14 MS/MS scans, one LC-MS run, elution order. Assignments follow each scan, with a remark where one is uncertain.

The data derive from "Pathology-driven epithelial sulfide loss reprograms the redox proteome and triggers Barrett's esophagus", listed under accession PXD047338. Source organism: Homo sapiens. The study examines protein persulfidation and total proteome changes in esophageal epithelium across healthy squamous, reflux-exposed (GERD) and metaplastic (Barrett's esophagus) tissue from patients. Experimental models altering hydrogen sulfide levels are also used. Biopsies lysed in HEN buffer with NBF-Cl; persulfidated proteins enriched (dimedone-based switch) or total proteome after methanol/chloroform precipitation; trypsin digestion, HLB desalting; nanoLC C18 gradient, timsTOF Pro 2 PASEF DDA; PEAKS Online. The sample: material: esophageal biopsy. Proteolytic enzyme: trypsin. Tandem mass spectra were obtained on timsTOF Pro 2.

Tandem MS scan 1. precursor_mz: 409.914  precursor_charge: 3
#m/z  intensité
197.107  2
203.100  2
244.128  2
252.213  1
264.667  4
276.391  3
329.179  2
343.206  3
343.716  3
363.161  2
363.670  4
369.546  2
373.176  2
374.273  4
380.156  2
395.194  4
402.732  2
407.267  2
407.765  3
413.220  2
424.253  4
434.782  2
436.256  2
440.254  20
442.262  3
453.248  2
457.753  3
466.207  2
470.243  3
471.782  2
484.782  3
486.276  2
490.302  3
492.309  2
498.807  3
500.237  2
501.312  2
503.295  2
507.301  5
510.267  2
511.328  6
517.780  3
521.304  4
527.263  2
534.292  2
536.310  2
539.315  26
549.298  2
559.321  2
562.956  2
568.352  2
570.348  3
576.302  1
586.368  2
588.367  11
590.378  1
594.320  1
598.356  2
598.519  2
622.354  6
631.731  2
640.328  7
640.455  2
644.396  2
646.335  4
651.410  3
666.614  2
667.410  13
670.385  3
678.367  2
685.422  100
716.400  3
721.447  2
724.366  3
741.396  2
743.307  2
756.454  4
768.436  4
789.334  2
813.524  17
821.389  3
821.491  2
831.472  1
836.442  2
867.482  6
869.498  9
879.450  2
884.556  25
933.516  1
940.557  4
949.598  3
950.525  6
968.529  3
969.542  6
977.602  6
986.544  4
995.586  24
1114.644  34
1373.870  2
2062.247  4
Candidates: {"LTEAKPVDKVK": "99%"}
What each peak is: 374.27 y3 +KVK | 588.37 y5 +VD | 685.42 y6 +P | 813.52 y7 +K | 407.27 y7++ | 884.56 y8 +A | 507.30 y9++ +E | 1114.64 y10 +T | 667.41 y6-H2O | 995.59 y9-H2O | 622.35 b6-H2O | 836.44 b8-H2O | 244.13 internal-DK | 329.18 internal-EAK | 442.26 internal-VDKV | 539.32 internal-PVDKV

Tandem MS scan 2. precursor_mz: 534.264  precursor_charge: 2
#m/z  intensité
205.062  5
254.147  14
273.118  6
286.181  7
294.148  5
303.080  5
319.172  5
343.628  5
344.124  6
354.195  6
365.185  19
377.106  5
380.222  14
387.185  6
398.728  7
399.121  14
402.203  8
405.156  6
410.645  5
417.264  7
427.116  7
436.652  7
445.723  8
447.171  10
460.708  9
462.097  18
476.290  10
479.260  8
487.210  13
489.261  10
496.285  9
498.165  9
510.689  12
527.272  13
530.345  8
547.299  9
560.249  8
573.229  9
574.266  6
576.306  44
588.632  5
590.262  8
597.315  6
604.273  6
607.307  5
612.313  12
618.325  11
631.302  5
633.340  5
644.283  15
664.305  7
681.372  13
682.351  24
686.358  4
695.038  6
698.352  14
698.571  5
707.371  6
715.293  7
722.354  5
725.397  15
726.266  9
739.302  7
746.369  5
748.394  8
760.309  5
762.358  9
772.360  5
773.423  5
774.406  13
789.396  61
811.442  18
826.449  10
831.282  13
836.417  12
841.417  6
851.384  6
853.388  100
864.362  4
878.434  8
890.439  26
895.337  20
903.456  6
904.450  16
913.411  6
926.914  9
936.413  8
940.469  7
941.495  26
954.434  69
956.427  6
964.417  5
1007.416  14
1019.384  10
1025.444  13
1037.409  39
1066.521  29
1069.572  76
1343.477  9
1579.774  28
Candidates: {"ITGNM[Oxidation]GLAM[Oxidation]K": "99%"}
What each peak is: 294.15 y2 +M[Oxidation]K | 365.19 y3 +A | 853.39 y8 | 954.43 y9 +T | 590.26 b6 | 618.33 y6-CH4SO | 789.40 y8-CH4SO | 890.44 y9-CH4SO | 936.41 y9-H2O | 254.15 b3-H2O | 573.23 b6-NH3

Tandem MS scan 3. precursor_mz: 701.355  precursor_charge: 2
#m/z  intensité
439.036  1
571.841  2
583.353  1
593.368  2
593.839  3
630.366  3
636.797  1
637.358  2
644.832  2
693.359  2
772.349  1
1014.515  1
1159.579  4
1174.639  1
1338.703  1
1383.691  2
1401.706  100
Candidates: {"LEQGGTADGLRER": "60%", "another sequence or form": "40%"}
What each peak is: 630.37 y5 | 1159.58 y11 | 772.35 b8 | 1014.52 y10-NH3 | 1401.71 precursor

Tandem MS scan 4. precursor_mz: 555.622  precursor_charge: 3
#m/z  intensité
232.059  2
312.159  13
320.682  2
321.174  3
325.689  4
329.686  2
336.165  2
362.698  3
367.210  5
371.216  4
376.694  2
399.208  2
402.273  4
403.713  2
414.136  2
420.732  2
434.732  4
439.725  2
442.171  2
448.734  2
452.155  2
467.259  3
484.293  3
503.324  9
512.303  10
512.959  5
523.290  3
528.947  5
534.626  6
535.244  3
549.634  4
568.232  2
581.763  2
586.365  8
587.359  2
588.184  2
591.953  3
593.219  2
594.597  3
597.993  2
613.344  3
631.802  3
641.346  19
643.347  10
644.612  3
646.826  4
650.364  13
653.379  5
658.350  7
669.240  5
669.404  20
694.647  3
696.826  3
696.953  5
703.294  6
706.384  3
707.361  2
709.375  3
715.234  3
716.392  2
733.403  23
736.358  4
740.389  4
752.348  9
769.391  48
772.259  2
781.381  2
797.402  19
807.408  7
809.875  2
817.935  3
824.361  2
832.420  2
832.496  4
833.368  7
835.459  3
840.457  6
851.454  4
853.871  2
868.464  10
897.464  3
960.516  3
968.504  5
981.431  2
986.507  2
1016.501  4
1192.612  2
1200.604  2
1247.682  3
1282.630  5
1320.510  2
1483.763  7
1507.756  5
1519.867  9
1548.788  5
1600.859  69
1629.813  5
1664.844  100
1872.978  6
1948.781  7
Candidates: {"QRVQEQVM[Oxidation]M[Oxidation]TVKR": "99%"}
What each peak is: 503.32 y4 | 650.36 y5 +M[Oxidation] | 325.69 y5++ | 797.40 y6 +M[Oxidation] | 399.21 y6++ | 448.73 y7++ +V | 512.30 b4 | 641.35 b5 +E | 321.17 b5++ | 769.39 b6 +Q | 868.46 b7 +V | 434.73 b7++ | 581.76 b9++ +M[Oxidation]M[Oxidation] | 586.37 y5-CH4SO | 733.40 y6-CH4SO | 439.73 y7-H2O++ | 367.21 b3-NH3 | 376.69 b6-NH3++ | 851.45 b7-NH3 | 613.34 a5

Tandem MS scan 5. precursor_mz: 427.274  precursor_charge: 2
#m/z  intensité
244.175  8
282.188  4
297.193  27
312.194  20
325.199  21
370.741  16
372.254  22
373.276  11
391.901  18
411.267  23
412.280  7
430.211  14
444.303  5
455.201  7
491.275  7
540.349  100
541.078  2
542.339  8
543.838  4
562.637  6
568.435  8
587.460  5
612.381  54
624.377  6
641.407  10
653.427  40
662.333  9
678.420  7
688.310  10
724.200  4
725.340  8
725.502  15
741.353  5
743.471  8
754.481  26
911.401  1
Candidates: {"VTLPAKPK": "98%"}
What each peak is: 372.25 y3 +KPK | 540.35 y5 +PA | 653.43 y6 +L | 754.48 y7 +T | 411.27 b4 | 297.19 internal-PAK

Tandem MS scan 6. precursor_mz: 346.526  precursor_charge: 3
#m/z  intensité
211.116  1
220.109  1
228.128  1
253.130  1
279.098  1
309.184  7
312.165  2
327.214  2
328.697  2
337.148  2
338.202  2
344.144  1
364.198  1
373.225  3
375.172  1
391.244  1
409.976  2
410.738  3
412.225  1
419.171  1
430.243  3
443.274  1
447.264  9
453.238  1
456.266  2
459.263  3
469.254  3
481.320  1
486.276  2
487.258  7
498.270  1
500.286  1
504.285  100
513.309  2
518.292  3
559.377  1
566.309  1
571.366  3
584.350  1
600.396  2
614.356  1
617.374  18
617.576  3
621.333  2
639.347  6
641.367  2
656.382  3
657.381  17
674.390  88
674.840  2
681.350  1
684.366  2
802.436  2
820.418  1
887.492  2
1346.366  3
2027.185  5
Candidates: {"SLYGLGGSKR": "90%"}
What each peak is: 447.26 y4 | 504.29 y5 +G | 617.37 y6 +L | 309.18 y6++ | 674.39 y7 +G | 486.28 y5-H2O | 487.26 y5-NH3 | 656.38 y7-H2O | 328.70 y7-H2O++ | 820.42 y8-NH3

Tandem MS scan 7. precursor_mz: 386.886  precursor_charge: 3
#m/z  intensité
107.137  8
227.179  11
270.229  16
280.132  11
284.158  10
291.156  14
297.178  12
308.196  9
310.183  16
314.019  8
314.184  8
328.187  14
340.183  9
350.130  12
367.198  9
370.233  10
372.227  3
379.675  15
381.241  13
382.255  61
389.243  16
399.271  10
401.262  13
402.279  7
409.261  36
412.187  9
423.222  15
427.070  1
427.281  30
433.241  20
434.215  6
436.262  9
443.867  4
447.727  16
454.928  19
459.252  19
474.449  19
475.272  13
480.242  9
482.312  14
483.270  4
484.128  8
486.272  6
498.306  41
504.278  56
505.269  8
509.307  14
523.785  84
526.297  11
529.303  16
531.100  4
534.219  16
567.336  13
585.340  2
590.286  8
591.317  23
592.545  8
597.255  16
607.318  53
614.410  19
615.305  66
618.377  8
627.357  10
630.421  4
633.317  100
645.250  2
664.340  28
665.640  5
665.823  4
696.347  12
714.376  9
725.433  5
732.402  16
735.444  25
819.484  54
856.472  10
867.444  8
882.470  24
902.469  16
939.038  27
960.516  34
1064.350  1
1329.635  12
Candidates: {"QKGLVEDTLR": "99%"}
What each peak is: 389.24 y3 +TLR | 504.28 y4 +D | 633.32 y5 +E | 732.40 y6 +V | 314.18 b3 +QKG | 328.19 b6++ +LVE | 372.23 y3-NH3 | 486.27 y4-H2O | 615.31 y5-H2O | 714.38 y6-H2O | 409.26 b4-H2O | 509.31 b5-NH3

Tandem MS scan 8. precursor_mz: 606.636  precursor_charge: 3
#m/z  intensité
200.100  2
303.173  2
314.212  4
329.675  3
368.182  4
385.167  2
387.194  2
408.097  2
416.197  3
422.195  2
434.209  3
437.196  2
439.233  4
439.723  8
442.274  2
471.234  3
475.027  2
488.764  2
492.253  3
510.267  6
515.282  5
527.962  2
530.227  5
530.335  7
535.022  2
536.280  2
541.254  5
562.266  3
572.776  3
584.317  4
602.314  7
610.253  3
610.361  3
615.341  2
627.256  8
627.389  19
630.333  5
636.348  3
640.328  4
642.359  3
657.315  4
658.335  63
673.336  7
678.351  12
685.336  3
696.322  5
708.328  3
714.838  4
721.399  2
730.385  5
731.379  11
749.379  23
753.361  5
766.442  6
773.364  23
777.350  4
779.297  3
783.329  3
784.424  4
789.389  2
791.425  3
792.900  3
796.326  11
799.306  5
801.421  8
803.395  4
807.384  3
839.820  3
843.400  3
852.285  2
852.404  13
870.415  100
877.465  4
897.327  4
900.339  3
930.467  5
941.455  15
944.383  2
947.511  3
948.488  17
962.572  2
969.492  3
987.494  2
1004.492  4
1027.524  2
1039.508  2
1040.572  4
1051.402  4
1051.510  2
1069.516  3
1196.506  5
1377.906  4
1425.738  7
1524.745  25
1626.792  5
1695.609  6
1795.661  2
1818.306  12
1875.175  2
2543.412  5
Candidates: {"FSKFPAAQAPDPSETPK": "90%"}
What each peak is: 658.34 y6 | 329.68 y6++ | 773.36 y7 +D | 387.19 y7++ | 870.42 y8 +P | 941.46 y9 +A | 471.23 y9++ | 1069.52 y10 +Q | 510.27 b4 | 678.35 b6 +PA | 877.47 b8 +AQ | 439.23 b8++ | 948.49 b9 +A | 640.33 y6-H2O | 852.40 y8-H2O | 1051.51 y10-H2O | 562.27 y11-NH3++ | 492.25 b4-H2O | 731.38 b7-H2O | 930.47 b9-H2O | 1027.52 b10-H2O | 536.28 internal-PAAQAP | 627.26 internal-PDPSET

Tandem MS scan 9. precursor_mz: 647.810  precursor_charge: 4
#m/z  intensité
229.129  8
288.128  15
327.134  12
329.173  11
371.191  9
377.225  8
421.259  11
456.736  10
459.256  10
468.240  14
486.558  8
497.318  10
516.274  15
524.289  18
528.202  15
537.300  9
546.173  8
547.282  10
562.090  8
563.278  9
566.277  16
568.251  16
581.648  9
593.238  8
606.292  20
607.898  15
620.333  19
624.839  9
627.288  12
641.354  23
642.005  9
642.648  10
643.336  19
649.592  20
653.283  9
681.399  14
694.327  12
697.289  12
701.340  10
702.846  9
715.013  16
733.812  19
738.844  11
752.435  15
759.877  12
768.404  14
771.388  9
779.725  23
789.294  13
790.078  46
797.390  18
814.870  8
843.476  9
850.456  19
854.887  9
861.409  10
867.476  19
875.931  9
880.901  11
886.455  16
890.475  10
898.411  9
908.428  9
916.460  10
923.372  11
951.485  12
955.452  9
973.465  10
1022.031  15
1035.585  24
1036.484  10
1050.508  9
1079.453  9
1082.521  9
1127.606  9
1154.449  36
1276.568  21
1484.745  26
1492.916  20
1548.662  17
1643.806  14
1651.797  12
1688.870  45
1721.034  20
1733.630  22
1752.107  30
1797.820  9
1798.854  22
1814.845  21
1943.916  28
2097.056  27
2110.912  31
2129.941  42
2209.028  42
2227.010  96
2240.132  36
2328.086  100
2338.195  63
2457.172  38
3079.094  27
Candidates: {"LM[Oxidation]TPWEESNVM[Oxidation]QDKDAPSPKPR": "90%"}
What each peak is: 497.32 y4 | 681.40 y6 +PS | 752.44 y7 +A | 867.48 y8 +D | 1484.75 y13 | 1814.85 y16 +ESN | 1943.92 y17 +E | 2129.94 y18 +W | 2227.01 y19 +P | 2328.09 y20 +T | 547.28 y10-NH3++ | 1797.82 y16-NH3 | 2209.03 y19-H2O | 627.29 b5-H2O

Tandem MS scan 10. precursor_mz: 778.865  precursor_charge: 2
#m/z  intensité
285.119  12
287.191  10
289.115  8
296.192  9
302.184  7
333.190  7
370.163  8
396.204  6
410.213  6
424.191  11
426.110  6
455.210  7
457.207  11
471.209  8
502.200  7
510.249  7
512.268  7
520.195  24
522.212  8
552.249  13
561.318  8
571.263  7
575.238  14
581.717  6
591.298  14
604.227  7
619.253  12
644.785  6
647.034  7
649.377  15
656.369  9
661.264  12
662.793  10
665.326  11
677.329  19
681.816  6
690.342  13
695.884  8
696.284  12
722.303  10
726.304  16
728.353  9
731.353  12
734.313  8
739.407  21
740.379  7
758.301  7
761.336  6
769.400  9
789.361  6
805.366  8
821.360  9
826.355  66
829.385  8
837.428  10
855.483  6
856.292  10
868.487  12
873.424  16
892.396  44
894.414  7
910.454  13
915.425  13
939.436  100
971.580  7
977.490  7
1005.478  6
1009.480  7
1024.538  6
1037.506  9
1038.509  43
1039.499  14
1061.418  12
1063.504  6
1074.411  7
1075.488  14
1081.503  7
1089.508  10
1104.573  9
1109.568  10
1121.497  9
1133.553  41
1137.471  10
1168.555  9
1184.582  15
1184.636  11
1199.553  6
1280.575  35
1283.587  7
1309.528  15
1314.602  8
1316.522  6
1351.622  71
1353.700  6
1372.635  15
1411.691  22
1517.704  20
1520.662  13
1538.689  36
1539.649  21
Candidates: {"YLM[Oxidation]AGISDEDSLAR": "90%"}
What each peak is: 690.34 y6 | 805.37 y7 +D | 892.40 y8 +S | 1005.48 y9 +I | 1133.55 y11 +AG | 1280.58 y12 +M[Oxidation] | 424.19 b3 +YLM[Oxidation] | 552.25 b5 +AG | 665.33 b6 +I

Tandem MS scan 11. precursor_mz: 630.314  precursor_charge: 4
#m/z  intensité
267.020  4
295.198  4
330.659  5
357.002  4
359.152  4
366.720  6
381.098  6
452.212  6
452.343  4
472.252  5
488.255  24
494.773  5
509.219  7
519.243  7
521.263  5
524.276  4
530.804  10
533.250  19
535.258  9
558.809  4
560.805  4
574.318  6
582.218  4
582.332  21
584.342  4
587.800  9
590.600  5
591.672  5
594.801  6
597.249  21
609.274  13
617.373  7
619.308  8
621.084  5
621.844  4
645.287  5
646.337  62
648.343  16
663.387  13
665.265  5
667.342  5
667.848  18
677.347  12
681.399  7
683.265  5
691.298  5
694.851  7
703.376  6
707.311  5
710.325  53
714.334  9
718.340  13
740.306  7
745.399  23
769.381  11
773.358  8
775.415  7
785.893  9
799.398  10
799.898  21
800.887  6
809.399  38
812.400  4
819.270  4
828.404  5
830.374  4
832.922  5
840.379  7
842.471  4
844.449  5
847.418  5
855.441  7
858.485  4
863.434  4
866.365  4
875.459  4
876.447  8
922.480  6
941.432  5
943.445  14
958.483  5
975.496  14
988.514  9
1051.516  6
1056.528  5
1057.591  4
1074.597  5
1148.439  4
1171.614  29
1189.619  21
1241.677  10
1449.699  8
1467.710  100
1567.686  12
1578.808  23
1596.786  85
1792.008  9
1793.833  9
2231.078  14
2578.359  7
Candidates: {"RIPIHNEDITYDELVLM[Oxidation]M[Oxidation]QR": "90%"}
What each peak is: 597.25 y4 | 710.33 y5 +L | 809.40 y6 +V | 922.48 y7 +L | 1051.52 y8 +E | 975.50 b8 | 488.26 b8++ | 1189.62 b10 +IT | 1467.71 b12 +YD | 1596.79 b13 +E | 855.44 b14++ +L | 533.25 y4-CH4SO | 745.40 y6-CH4SO | 858.49 y7-CH4SO | 707.31 y11-NH3++ | 2231.08 y18-H2O | 842.47 b7-H2O | 958.48 b8-NH3 | 1171.61 b10-H2O | 667.85 b11-H2O++ | 1449.70 b12-H2O

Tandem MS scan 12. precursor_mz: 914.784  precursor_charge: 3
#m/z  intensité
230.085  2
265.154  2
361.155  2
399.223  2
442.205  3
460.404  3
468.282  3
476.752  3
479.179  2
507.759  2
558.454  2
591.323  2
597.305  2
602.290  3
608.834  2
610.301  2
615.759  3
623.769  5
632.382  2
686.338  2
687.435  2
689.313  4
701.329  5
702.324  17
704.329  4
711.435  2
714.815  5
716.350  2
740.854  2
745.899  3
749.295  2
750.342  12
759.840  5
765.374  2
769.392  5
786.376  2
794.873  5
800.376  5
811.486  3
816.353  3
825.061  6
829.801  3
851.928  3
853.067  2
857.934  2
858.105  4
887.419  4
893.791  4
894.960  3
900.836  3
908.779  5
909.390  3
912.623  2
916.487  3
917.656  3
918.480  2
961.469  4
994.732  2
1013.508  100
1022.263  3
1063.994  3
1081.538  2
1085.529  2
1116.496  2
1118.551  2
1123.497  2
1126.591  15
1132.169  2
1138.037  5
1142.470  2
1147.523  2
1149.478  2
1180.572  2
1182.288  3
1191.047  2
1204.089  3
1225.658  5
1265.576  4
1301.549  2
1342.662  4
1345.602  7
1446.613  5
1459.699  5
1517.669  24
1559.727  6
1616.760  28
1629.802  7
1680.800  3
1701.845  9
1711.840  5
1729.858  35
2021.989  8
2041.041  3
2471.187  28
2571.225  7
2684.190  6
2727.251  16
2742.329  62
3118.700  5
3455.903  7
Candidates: {"VATPVDWKDGDSVM[Oxidation]VLPTIPEEEAK": "90%"}
What each peak is: 702.32 y6 | 1013.51 y9 +PTI | 1126.59 y10 +L | 1225.66 y11 +V | 1138.04 y20++ | 2471.19 y22 +PV | 468.28 b5 | 769.39 b7 +DW | 1517.67 b14 | 1616.76 b15 +V | 1729.86 b16 +L | 2041.04 b19 +PTI | 750.34 b14-H2O++ | 800.38 b15-NH3++ | 1711.84 b16-H2O | 1701.85 a16 | 908.78 precursor-H2O+++ | 2742.33 precursor

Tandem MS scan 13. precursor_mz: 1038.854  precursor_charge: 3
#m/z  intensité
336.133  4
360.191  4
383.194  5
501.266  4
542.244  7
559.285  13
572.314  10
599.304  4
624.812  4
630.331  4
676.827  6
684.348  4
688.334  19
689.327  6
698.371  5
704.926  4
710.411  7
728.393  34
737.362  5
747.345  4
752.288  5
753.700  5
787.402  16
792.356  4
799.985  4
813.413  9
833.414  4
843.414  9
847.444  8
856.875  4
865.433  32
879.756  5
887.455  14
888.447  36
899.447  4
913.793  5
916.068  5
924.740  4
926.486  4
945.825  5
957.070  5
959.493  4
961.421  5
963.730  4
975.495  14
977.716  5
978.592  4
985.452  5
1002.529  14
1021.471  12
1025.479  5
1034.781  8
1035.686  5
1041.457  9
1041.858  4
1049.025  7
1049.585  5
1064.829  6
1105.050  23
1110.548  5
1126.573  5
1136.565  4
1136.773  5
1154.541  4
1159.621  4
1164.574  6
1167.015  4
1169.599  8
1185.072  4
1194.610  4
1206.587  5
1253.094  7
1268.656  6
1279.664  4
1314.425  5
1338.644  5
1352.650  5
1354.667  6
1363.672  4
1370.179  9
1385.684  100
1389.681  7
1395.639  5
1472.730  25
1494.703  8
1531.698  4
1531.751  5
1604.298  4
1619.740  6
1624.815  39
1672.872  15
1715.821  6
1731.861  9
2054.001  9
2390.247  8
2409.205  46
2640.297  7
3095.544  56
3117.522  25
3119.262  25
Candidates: {"YTLPPGVDPTQVSSSLSPEGTLTVEAPM[Oxidation]PK": "99%"}
What each peak is: 559.29 y5 | 688.33 y6 +E | 787.40 y7 +V | 888.45 y8 +T | 501.27 y9++ +L | 1159.62 y11 +GT | 1385.68 y13 +PE | 1472.73 y14 +S | 1672.87 y16 +SL | 1136.57 y22++ | 2640.30 y26 | 572.31 b5 | 728.39 b7 +GV | 843.41 b8 +D | 1169.60 b11 +PTQ | 1268.66 b12 +V | 684.35 y13-H2O++ | 1185.07 y23-H2O++ | 360.19 b3-H2O | 1338.64 b13-NH3 | 1624.82 b16-H2O | 2409.21 b24-H2O | 599.30 internal-PEGTLT

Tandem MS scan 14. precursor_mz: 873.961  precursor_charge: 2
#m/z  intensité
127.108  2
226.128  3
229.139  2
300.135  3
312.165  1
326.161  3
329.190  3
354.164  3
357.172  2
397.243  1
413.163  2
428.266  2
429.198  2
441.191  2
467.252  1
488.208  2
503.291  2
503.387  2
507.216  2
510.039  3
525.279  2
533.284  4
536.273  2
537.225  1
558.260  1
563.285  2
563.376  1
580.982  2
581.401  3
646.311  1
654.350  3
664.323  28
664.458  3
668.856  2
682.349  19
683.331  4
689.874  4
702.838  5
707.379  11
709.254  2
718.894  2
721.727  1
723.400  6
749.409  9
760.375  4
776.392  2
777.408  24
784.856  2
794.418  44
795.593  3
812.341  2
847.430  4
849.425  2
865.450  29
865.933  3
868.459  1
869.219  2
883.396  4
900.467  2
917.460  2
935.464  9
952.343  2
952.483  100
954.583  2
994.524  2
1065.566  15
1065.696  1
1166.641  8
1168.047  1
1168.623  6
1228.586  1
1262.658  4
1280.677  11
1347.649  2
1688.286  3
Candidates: {"[Gln->pyro-Glu]-QIEINTISASFGGLASR": "90%"}
What each peak is: 503.29 y5 | 707.38 y7 +FG | 794.42 y8 +S | 865.45 y9 +A | 952.48 y10 +S | 1065.57 y11 +I | 533.28 y11++ | 1280.68 y13 +NT | 354.16 b3 +[Gln->pyro-Glu]-QIE | 467.25 b4 +I | 682.35 b6 +NT | 428.27 y4-H2O | 776.39 y8-H2O | 847.43 y9-H2O | 935.46 y10-NH3 | 1262.66 y13-H2O | 563.29 b5-H2O | 664.32 b6-H2O | 777.41 b7-H2O